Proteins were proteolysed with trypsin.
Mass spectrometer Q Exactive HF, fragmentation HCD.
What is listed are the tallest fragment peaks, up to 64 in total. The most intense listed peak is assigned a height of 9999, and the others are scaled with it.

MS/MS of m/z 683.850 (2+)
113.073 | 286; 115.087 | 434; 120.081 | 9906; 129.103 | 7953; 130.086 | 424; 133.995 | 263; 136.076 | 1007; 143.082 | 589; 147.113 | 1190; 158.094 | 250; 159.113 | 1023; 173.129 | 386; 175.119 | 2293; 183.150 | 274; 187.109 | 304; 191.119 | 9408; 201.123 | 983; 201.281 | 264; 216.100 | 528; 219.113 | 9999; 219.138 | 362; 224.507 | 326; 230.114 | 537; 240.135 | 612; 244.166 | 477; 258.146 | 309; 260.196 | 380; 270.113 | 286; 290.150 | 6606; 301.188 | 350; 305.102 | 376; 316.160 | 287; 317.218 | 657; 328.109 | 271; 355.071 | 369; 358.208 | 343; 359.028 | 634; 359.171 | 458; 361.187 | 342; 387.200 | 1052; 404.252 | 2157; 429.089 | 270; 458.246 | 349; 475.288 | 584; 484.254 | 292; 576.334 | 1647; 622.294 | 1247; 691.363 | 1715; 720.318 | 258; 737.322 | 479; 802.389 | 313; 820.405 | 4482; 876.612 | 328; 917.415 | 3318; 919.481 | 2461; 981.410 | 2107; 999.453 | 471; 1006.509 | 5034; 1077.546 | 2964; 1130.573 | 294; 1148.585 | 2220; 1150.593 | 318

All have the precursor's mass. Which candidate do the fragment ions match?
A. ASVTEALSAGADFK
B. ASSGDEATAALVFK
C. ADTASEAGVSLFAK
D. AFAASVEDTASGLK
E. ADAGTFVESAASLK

Option: D; peptide: AFAASVEDTASGLK.

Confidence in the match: confident
Fragment annotation:
m/z 115.087: internal AA-CO
m/z 120.081: immonium F
m/z 129.103: y1-H2O
m/z 130.086: y1-NH3
m/z 143.082: internal AA
m/z 147.113: y1
m/z 159.113: internal SV-CO
m/z 187.109: internal SV
m/z 191.119: a2
m/z 216.100: internal ASG
m/z 219.113: b2
m/z 230.114: internal AAS
m/z 240.135: internal ASV-H2O
m/z 258.146: internal ASV
m/z 260.196: y2
m/z 290.150: b3
m/z 317.218: y3
m/z 361.187: b4
m/z 404.252: y4
m/z 475.288: y5
m/z 576.334: y6
m/z 691.363: y7
m/z 802.389: y8-H2O
m/z 820.405: y8
m/z 919.481: y9
m/z 1006.509: y10
m/z 1077.546: y11
m/z 1130.573: y12-H2O
m/z 1148.585: y12